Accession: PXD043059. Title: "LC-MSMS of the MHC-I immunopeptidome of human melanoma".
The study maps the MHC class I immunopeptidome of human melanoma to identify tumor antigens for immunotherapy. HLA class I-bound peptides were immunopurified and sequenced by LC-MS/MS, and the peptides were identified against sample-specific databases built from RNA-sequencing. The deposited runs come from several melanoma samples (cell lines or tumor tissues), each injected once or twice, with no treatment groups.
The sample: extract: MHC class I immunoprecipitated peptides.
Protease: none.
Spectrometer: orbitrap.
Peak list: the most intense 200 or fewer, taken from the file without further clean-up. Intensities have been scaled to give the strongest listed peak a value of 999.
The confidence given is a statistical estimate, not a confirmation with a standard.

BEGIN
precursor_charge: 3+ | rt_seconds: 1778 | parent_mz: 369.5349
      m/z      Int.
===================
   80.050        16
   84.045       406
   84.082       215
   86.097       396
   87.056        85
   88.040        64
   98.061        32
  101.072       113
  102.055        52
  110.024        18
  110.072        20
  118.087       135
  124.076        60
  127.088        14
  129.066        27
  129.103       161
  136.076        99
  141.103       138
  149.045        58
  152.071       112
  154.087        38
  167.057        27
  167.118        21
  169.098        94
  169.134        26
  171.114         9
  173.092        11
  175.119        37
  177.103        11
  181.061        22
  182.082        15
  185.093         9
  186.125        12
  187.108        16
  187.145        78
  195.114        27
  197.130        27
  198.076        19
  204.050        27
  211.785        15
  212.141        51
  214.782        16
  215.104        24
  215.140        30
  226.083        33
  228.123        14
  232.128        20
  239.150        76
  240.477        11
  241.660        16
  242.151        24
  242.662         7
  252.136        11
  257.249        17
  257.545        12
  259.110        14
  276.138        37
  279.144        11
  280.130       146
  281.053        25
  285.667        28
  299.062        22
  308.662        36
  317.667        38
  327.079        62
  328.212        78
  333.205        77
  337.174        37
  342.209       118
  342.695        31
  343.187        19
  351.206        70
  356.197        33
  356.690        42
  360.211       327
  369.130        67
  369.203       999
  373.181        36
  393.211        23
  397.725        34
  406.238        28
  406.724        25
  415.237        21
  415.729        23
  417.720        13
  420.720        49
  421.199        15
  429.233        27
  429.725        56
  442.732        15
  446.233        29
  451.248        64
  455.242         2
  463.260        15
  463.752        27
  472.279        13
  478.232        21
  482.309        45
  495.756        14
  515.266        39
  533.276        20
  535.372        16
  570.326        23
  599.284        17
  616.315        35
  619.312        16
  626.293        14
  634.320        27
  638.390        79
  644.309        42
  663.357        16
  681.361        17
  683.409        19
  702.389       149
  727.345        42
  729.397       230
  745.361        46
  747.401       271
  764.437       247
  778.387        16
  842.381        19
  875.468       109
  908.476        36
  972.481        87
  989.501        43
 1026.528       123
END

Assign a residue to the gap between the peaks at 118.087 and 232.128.
Between the peaks lies a gap of 114.041, matching asparagine (N), for which the residue mass is 114.043.

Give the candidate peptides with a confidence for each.
KM[+15.9949]KETLQNV
Estimated confidence: 99%

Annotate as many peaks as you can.
y1 +V (118.087), y2 +N (232.128), b2 +KM[+15.9949] (276.138), b4 +KE (533.276), b5 +T (634.320), b5^2+ (317.667), b6 +L (747.401), b7 +Q (875.468), b8 +N (989.501), y2-17 (215.104), b2-64 (212.141), b2-17 (259.110), b4-18 (515.266), b5-64 (570.326), b5-18 (616.315), b5-18^2+ (308.662), b6-64 (683.409), b6-18 (729.397), b7-18^2+ (429.233), b7-17^2+ (429.725), b8-17 (972.481), int LQN (356.197), int KETL (472.279), E-18 immonium (84.045), K-17 immonium (84.082), L/I immonium (86.097), N immonium (87.056), Q immonium (101.072), E immonium (102.055)

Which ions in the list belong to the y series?
y1 and y2.

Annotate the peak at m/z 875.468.
You are looking at b7 at m/z 875.468, which corresponds to the first 7 residues (KMKETLQ), charge 1+.